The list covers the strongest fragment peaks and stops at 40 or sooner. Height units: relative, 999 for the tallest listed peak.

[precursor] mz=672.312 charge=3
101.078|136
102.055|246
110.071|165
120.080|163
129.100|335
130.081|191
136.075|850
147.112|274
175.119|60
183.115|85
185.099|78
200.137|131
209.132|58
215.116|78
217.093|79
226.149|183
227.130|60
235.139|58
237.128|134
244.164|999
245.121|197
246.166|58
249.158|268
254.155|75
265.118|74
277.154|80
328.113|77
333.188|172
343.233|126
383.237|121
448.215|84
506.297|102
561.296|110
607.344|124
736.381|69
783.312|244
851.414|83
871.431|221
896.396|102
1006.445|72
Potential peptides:
#1 NLNEKDYELLC[+119.0041]LDGTR (40%)
Precursor neutral mass: 2013.914 Da
Explained peaks: 102.055 E immonium | 136.075 Y immonium | 175.119 y1+ | 200.137 a2+ | 333.188 y3+ | 448.215 y4+ | 561.296 y5+ | 783.312 y6+ | 896.396 y7+ | 1006.445 b8+

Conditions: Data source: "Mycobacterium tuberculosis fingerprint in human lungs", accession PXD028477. Organisms in this study: Homo sapiens and Mycobacterium tuberculosis H37Rv. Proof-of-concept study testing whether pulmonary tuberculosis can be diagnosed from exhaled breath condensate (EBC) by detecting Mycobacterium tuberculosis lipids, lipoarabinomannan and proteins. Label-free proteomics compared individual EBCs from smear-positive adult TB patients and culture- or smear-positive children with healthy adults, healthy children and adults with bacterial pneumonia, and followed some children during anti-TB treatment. Conditions of this sample: material: exhaled breath condensate; extract: total protein, trypsin digest. Enzyme used for proteolysis: trypsin. Measured on Q Exactive HF-X.